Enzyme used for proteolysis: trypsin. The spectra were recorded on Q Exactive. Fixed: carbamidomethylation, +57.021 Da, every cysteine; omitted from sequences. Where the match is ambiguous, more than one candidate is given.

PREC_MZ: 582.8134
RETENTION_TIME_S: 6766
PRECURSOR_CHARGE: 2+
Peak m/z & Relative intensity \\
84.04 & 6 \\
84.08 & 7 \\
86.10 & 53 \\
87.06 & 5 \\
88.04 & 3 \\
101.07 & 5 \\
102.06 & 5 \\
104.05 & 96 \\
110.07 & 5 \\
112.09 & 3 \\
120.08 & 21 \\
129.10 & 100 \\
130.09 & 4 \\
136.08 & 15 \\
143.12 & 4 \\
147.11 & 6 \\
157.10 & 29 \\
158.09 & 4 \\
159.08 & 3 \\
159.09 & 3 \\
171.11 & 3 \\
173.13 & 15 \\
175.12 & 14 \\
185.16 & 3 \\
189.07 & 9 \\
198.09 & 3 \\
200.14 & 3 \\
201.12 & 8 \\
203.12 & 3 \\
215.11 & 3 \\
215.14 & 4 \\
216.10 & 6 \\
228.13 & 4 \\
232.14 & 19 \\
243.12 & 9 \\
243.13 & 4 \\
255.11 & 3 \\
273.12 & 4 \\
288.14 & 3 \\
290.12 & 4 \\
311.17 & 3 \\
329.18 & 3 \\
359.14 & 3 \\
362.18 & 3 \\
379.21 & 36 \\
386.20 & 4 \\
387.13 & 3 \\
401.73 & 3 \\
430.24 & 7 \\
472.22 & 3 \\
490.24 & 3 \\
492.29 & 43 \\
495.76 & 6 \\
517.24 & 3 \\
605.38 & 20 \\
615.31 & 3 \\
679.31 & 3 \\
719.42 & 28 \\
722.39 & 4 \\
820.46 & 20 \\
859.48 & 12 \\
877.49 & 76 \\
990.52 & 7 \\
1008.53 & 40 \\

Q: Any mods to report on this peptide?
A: No, none to report.

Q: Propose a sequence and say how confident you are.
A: GVMGTNLLFGR 0.99

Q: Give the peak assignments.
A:
  86.10 immonium L/I
  87.06 immonium N
  104.05 immonium M
  112.09 immonium R-NH3
  120.08 immonium F
  129.10 a2
  157.10 b2
  158.09 y1-NH3
  159.08 int GT
  175.12 y1
  189.07 int MG
  198.09 int TN-H2O
  200.14 int NL-CO
  215.11 y2-NH3
  216.10 int TN
  228.13 int NL
  232.14 y2
  255.11 int GTN-H2O
  273.12 int GTN
  288.14 b3
  290.12 int MGT
  311.17 int TNL-H2O
  329.18 int TNL
  362.18 y3-NH3
  379.21 y3
  386.20 int GTNL
  401.73 y7-H2O 2+
  430.24 y8-H2O 2+
  492.29 y4
  495.76 y9-H2O 2+
  605.38 y5
  719.42 y6
  820.46 y7
  859.48 y8-H2O
  877.49 y8
  1008.53 y9

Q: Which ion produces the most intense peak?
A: The ion a2 accounts for m/z 129.10: the first 2 residues (GV), charge 1+, minus CO.